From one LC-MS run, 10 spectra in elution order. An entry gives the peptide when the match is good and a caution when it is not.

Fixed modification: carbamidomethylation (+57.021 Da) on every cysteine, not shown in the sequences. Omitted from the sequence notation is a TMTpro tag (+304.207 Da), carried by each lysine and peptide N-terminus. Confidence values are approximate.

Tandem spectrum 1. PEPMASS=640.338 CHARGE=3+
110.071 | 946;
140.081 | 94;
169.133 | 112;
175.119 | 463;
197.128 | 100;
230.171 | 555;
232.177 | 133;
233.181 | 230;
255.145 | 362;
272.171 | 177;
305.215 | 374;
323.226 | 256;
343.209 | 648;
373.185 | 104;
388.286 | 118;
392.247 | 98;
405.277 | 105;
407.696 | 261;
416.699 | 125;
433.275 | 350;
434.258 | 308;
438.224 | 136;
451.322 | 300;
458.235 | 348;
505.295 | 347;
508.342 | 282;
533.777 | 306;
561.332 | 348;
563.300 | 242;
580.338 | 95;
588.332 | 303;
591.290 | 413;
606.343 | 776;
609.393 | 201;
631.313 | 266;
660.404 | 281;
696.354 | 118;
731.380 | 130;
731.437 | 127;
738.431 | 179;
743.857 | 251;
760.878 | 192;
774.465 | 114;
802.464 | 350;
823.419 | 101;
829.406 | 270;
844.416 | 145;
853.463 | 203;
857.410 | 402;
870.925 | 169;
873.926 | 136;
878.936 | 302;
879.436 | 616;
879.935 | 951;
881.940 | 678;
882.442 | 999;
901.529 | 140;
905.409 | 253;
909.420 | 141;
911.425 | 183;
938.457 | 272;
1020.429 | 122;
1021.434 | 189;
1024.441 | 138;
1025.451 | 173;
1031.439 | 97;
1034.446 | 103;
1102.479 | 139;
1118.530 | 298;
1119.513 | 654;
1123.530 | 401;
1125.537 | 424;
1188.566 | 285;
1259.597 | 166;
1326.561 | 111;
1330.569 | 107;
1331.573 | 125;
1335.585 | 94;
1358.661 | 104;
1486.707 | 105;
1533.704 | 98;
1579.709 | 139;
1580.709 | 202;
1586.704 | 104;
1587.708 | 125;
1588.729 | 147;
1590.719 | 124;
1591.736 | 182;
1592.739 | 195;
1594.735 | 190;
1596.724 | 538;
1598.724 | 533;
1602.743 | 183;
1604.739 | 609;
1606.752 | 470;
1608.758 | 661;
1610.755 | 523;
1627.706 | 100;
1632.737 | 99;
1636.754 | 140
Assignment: QQVAPTDDETGK and a sodium ion in place of a proton (+21.982 Da), position not fixed by the fragments
Estimated confidence: 40%
Close rivals: none of these (confidence 60%)
Interpreted peaks:
intact tag 305.215
a1 405.277
b1 433.275
y5++ 438.224
y1 451.322
y2 508.342
b2 561.332
y3 609.393
b3 660.404
b4 731.437
y4 738.431
y11++ 743.857
y8 1188.566
y9 1259.597
y10 1358.661
y11 1486.707

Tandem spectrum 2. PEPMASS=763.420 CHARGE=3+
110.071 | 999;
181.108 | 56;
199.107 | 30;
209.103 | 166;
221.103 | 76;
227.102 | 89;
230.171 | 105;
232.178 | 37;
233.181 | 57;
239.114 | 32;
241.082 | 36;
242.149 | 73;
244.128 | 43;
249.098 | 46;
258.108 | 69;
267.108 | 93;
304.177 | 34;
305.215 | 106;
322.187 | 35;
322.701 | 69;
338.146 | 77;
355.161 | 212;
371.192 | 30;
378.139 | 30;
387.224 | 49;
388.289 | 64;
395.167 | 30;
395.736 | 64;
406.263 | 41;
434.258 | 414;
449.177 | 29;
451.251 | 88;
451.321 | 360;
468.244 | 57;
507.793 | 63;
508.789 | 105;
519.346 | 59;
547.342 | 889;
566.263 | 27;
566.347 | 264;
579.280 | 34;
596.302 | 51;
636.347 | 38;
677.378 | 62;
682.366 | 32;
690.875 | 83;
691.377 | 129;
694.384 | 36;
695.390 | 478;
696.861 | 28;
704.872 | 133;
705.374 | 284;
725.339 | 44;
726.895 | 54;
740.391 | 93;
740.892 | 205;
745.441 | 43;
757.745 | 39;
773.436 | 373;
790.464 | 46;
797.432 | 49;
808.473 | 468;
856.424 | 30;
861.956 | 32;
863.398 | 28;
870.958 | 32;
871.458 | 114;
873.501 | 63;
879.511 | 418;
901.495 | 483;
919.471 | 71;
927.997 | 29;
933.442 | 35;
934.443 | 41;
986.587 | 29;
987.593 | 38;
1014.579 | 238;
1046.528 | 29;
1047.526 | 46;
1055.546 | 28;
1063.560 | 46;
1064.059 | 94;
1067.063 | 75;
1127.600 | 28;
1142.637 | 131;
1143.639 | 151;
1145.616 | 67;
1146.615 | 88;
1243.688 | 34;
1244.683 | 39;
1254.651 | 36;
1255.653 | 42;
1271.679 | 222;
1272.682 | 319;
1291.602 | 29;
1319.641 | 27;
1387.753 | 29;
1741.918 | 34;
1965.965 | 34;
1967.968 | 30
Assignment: ELPEQLQ(+0.98)EHAIEDK
Estimated confidence: 50%
Close rivals: ELPEQLQEHAIEDK with an M+1 precursor (confidence 40%)
Interpreted peaks for the leading candidate:
Imm-H 110.071
internal HA-CO 181.108
internal PE-CO 199.107
internal HA 209.103
internal PE 227.102
internal EH-CO 239.114
internal QL 242.149
internal EH-H2O 249.098
internal EQ 258.108
internal EH 267.108
intact tag 305.215
internal HAI 322.187
internal EHA 338.146
internal PEQ 355.161
internal EQL 371.192
y4-H2O++ 395.736
a1 406.263
b1 434.258
y1 451.321
internal LPEQ 468.244
y6++ 508.789
a2 519.346
b2 547.342
y2 566.347
y3-H2O 677.378
y9++ 694.384
y3 695.390
b9-NH3++ 696.861
b9++ 705.374
b10++ 740.892
a4 745.441
precursor-NH3+++ 757.745
b4 773.436
y4-H2O 790.464
b11++ 797.432
y4 808.473
b12++ 861.956
y12++ 871.458
a5 873.501
y5 879.511
b5 901.495
b13++ 919.471
y13++ 927.997
a6 986.587
b6 1014.579
y7-H2O 1127.600
b7 1143.639
y7 1145.616
y7 iso1 1146.615
a8 1244.683
b8-H2O 1254.651
b8-NH3 1255.653
b8 1272.682
y9 1387.753
y12 1741.918

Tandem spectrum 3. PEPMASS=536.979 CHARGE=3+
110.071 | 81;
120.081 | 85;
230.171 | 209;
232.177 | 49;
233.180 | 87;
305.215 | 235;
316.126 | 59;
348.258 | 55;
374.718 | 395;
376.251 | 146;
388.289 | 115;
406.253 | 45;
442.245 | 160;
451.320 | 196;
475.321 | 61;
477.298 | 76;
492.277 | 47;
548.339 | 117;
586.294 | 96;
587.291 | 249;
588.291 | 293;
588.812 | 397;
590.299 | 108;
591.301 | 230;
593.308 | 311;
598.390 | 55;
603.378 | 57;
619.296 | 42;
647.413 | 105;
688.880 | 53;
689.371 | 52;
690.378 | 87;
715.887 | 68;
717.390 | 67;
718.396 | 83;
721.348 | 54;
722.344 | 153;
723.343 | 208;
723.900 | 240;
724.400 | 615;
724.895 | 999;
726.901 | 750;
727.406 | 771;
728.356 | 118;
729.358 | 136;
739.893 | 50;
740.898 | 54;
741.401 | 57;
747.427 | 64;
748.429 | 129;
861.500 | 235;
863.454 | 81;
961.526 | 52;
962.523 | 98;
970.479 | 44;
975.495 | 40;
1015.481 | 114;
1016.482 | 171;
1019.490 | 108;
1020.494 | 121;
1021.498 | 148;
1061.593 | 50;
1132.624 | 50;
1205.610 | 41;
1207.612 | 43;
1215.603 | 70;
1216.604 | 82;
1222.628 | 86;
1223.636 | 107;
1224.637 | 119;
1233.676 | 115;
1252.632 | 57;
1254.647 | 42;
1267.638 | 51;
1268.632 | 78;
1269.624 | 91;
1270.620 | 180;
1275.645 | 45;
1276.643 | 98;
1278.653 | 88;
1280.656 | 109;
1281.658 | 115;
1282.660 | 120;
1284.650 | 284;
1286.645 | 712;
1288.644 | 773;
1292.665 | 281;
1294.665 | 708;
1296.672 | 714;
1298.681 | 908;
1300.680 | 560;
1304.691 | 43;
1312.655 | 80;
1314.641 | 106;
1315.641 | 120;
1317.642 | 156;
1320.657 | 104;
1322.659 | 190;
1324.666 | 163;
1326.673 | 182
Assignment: unidentified

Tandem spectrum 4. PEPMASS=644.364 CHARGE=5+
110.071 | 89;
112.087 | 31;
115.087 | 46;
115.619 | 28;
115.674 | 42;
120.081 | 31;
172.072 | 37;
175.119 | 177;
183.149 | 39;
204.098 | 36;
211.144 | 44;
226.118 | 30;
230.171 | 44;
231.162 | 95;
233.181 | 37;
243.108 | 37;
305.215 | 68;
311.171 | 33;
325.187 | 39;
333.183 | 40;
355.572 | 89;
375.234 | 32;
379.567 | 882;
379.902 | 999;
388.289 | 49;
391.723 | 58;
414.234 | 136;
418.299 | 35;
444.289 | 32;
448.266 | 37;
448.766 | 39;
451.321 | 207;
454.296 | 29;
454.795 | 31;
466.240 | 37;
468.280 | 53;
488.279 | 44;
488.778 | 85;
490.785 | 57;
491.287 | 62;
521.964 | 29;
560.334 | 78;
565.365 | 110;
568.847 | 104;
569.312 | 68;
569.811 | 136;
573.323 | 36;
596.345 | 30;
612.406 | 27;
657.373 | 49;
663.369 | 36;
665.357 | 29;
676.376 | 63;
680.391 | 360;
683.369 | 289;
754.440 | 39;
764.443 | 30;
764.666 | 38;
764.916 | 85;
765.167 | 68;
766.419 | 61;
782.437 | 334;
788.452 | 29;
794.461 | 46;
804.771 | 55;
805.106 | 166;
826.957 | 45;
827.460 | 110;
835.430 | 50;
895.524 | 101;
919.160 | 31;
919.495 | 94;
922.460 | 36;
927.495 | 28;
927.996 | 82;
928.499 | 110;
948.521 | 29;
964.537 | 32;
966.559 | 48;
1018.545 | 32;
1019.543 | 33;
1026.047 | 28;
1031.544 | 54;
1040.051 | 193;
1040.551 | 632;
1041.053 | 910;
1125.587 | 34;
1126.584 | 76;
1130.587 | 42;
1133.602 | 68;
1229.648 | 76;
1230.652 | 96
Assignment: RPLPRPDPQGGSPGLRPPISPFSETVR with an M+3 precursor
Estimated confidence: 90%
Calculated mass: 3213.7696 Da
Matched intensity: 54%
Interpreted peaks:
Imm-R-NH3 112.087
Imm-F 120.081
y1 175.119
b1++ 231.162
internal QGG 243.108
intact tag 305.215
y3 375.234
b7+++ 379.567
b7+++ iso1 379.902
b5-NH3++ 454.296
b5-NH3++ iso1 454.795
internal PRPD 466.240
b7-NH3++ 560.334
b7++ 568.847
internal PLPRPD 676.376
y15++ 826.957
y15++ iso1 827.460
y7 835.430
y8 922.460
y18++ 927.495
y18++ iso1 927.996
y18++ iso2 928.499
y20-NH3++ 1031.544
y20++ 1040.051
y20++ iso1 1040.551
y20++ iso2 1041.053
y11 1229.648
y11 iso1 1230.652

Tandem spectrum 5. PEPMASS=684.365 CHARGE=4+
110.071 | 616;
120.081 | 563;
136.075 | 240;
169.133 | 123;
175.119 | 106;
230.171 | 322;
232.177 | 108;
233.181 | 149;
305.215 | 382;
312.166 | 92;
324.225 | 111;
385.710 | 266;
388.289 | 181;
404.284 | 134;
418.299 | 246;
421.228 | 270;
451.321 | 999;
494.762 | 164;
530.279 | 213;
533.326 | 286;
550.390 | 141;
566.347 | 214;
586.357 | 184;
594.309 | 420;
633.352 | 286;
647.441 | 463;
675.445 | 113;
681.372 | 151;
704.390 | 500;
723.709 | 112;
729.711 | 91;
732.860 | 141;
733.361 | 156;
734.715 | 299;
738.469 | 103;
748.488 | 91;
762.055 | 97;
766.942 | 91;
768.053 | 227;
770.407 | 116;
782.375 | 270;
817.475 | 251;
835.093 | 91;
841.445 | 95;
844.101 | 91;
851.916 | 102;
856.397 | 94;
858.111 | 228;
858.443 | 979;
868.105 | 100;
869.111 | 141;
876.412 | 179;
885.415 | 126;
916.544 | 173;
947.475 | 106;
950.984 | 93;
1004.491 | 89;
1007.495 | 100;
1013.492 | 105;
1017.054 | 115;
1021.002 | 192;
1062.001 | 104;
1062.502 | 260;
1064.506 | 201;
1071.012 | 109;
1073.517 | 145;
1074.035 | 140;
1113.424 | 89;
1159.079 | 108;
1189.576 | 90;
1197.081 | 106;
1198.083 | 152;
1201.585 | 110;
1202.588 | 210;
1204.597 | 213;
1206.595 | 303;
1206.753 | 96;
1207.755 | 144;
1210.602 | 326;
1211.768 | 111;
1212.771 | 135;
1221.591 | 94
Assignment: IDGNLVVRPYTPISSDDDK with a sodium ion in place of a proton (+21.982 Da) (unlocalised)
Estimated confidence: 90%
Interpreted peaks:
Imm-Y 136.075
intact tag 305.215
b1 418.299
y1 451.321
b2 533.326
y2 566.347
b8++ 586.357
y3 681.372
b4 704.390
y17+++ 734.715
b11++ 766.942
y11++ 782.375
b5 817.475
y12-NH3++ 851.916
b6 916.544
y14-NH3++ 950.984
y18++ 1159.079
y8 1202.588

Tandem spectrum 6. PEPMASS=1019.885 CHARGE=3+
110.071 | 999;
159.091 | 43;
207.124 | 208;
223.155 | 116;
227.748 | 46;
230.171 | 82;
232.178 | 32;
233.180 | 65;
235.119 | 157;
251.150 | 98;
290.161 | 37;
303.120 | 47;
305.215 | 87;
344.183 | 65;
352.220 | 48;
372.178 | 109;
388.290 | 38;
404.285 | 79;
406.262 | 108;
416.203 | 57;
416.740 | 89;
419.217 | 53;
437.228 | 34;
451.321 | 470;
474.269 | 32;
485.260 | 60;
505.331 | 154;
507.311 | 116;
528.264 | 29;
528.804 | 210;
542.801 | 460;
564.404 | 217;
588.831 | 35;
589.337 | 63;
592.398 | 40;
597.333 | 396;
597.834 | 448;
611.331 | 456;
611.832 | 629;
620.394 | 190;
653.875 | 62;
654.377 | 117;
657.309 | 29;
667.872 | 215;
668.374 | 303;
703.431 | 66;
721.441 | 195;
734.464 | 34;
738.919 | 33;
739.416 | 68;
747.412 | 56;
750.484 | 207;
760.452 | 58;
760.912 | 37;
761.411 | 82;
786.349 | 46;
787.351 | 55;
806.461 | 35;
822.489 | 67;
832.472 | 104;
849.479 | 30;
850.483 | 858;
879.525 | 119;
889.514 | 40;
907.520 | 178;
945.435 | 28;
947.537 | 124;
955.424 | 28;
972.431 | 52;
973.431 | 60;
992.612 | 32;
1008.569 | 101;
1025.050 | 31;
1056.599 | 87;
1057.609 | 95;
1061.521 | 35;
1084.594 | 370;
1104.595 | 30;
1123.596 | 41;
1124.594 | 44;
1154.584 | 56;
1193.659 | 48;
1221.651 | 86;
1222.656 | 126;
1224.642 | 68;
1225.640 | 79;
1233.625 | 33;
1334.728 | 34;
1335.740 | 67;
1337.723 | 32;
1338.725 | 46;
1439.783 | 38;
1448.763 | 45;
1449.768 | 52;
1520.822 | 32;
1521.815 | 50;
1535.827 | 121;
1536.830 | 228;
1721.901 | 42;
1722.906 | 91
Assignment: TTITEPHHIWPTLTDEEWIK with an M+2 precursor
Estimated confidence: 99%
Calculated mass: 3054.6312 Da
Matched intensity: 73%
Interpreted peaks:
Imm-H 110.071
Imm-W 159.091
internal PH-CO 207.124
internal HI-CO 223.155
internal PH 235.119
internal HI 251.150
intact tag 305.215
internal ITE 344.183
internal PHH 372.178
b1 406.262
internal HIW 437.228
y1 451.321
internal PHHI 485.260
b2 507.311
internal PTLTD 528.264
b7++ 542.801
y2 564.404
a3 592.398
b8++ 611.331
b8++ iso1 611.832
b3 620.394
internal PTLTDE 657.309
b9++ 667.872
b9++ iso1 668.374
b4-H2O 703.431
b4 721.441
y3 750.484
b10++ 760.912
b10++ iso1 761.411
a5 822.489
b5-H2O 832.472
b5 850.483
y4 879.525
b6 947.537
y5 1008.569
a7 1056.599
a7 iso1 1057.609
b7 1084.594
y6 1123.596
y6 iso1 1124.594
a8 1193.659
b8 1221.651
b8 iso1 1222.656
y7 1224.642
y7 iso1 1225.640
b9 1334.728
b9 iso1 1335.740
y8 1337.723
y8 iso1 1338.725
b10 1520.822
b10 iso1 1521.815
y10 1535.827
y10 iso1 1536.830
y11 1721.901
y11 iso1 1722.906

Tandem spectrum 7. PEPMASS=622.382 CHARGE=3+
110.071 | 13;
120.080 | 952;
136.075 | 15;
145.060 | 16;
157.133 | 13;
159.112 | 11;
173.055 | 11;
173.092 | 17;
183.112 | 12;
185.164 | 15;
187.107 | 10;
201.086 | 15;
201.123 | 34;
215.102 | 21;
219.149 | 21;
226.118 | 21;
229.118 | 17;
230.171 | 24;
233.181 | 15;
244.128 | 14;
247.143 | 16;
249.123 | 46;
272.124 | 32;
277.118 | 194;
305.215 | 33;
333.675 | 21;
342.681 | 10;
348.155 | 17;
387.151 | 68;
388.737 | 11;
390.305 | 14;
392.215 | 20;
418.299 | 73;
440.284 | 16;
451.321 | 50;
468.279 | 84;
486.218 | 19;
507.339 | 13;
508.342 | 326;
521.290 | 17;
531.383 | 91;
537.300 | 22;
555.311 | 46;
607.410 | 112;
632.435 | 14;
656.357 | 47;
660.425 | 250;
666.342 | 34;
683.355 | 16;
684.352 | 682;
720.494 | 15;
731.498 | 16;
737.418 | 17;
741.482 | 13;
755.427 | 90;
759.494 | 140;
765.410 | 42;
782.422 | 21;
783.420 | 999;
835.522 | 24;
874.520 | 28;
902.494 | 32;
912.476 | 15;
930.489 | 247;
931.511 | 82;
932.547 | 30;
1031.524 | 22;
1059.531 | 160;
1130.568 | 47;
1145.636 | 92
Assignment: LIEVN(+0.98)GVDLVGK
Estimated confidence: 99%
Calculated mass: 1864.1167 Da
Matched intensity: 24%
Interpreted peaks:
internal VN(+0.98)G 272.124
intact tag 305.215
internal N(+0.98)GVD 387.151
a1 390.305
b1 418.299
y1 451.321
y2 508.342
b2 531.383
y3 607.410
a3 632.435
b3 660.425
y4 720.494
a4 731.498
b4-H2O 741.482
b4 759.494
y5 835.522
b5 874.520
b8 1145.636

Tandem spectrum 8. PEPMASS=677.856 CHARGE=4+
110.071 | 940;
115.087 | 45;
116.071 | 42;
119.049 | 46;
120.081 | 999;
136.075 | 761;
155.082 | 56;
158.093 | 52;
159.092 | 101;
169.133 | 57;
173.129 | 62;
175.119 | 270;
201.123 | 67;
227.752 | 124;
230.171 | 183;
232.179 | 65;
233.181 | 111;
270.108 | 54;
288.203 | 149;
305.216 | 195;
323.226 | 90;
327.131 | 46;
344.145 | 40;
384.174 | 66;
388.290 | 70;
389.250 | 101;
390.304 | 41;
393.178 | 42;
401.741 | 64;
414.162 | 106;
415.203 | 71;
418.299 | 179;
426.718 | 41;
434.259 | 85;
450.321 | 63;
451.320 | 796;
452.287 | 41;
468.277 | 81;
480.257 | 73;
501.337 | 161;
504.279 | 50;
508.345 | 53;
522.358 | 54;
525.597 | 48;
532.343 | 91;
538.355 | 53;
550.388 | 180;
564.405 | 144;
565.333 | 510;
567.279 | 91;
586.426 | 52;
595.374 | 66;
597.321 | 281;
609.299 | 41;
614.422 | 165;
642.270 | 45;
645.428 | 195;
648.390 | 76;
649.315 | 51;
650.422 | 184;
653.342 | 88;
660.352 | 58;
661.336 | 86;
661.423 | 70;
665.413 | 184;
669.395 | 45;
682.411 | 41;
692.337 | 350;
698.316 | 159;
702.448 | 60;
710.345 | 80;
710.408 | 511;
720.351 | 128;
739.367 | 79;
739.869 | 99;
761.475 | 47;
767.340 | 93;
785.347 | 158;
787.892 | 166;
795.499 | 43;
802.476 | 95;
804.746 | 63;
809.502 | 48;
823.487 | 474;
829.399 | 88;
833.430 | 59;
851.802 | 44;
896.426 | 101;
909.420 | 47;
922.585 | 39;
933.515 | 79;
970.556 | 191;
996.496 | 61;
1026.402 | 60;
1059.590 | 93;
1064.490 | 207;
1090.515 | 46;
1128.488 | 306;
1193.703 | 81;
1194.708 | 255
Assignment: YELLFYPGDGSVEMHDVK with an M+1 precursor
Estimated confidence: 99%
Calculated mass: 2706.3860 Da
Matched intensity: 48%
Interpreted peaks:
Imm-H 110.071
Imm-F 120.081
Imm-Y 136.075
internal PG 155.082
internal PGD 270.108
intact tag 305.216
internal PGDG 327.131
y4++ 401.741
internal PGDGS 414.162
y1 451.320
b1 468.277
y12+++ 525.597
y2 550.388
b2 597.321
y3-NH3 648.390
y9++ 653.342
y3 665.413
a3 682.411
b3 710.408
y11++ 739.367
y11++ iso1 739.869
y12++ 787.892
a4 795.499
y4 802.476
b4 823.487
y5 933.515
b5 970.556

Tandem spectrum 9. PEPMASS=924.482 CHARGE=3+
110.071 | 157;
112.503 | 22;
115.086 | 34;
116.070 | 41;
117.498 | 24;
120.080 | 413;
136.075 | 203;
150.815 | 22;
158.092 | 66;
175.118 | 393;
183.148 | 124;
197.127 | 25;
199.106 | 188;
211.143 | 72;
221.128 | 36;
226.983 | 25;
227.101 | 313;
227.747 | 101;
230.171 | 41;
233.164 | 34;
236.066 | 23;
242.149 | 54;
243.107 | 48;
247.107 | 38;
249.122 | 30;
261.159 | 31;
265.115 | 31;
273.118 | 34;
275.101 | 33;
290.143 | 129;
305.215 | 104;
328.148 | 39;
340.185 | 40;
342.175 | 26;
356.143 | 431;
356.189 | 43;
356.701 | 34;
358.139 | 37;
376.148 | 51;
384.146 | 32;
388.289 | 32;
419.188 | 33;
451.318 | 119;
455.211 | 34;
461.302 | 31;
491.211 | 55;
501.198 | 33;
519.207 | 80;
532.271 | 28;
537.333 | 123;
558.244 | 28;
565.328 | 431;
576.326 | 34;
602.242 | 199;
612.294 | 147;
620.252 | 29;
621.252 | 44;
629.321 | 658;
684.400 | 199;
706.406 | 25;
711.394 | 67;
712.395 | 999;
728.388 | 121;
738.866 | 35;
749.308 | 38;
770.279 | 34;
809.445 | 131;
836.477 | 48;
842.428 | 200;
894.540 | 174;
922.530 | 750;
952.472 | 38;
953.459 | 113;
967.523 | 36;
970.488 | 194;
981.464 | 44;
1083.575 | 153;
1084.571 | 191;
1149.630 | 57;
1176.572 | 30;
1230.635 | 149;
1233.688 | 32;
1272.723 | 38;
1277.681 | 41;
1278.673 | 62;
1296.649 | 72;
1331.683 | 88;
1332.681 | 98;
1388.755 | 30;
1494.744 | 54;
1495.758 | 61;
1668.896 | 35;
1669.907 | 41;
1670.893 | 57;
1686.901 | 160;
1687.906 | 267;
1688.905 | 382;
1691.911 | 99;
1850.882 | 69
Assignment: PYFPIPEEYTFIQNVPLEDR
Estimated confidence: 99%
Calculated mass: 2770.4179 Da
Matched intensity: 74%
Interpreted peaks:
Imm-F 120.080
Imm-Y 136.075
y1-NH3 158.092
y1 175.118
internal PI-CO 183.148
internal VP 197.127
internal PE-CO 199.106
internal PI 211.143
internal TF-CO 221.128
internal PE 227.101
internal FI-CO 233.164
internal IQ 242.149
internal QN 243.107
internal YT-H2O 247.107
internal TF 249.122
internal FI 261.159
internal YT 265.115
y2-NH3 273.118
y2 290.143
intact tag 305.215
internal IPE 340.185
internal QNV 342.175
internal PEE 356.143
y6-NH3++ 356.189
y3 419.188
internal PLED 455.211
internal PEEY 519.207
y4 532.271
a2 537.333
b2 565.328
y5-NH3 612.294
internal PEEYT 620.252
y5 629.321
a3 684.400
b3 712.395
y6 728.388
y12-H2O++ 738.866
b4 809.445
y7 842.428
a5 894.540
b5 922.530
y8-H2O 952.472
y8-NH3 953.459
y8 970.488
y9 1083.575
y9 iso1 1084.571
y19-H2O++ 1176.572
y10 1230.635
b8 1277.681
b8 iso1 1278.673
y11 1331.683
y11 iso1 1332.681
y12 1494.744
y12 iso1 1495.758

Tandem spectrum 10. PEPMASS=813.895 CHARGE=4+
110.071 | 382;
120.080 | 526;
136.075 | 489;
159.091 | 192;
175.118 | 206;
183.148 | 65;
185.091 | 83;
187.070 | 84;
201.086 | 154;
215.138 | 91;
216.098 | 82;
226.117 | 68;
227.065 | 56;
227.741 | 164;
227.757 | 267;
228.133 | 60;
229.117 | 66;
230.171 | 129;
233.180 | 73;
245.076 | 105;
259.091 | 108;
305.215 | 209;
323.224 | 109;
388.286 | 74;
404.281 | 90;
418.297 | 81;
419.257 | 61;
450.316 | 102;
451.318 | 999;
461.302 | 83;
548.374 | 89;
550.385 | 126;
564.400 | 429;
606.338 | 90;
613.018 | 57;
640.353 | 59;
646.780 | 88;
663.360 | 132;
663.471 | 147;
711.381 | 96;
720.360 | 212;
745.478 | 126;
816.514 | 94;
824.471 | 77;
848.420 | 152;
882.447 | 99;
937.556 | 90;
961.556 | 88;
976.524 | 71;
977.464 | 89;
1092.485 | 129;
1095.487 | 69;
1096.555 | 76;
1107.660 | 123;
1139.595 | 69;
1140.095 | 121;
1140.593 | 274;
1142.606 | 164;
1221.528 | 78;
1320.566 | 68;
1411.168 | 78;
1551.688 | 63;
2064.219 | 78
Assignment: NWDQEDEAEEVGTFSMASEEVLK with an M+1 precursor
Estimated confidence: 90%
Calculated mass: 3250.5473 Da
Matched intensity: 36%
Interpreted peaks:
Imm-F 120.080
Imm-W 159.091
intact tag 305.215
b1 419.257
y1 451.318
y2 564.400
y9-H2O++ 640.353
y3 663.471
b3 720.360
b4 848.420
b5 977.464
b6 1092.485
b7 1221.528

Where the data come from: The specimen is from Homo sapiens. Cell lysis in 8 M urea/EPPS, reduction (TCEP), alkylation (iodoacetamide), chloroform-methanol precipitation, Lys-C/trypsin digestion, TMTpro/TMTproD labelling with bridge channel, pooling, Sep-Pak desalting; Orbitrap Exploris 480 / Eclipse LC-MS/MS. Experimental condition: material: cells. Protein cleavage by trypsin. Dissociation method: HCD.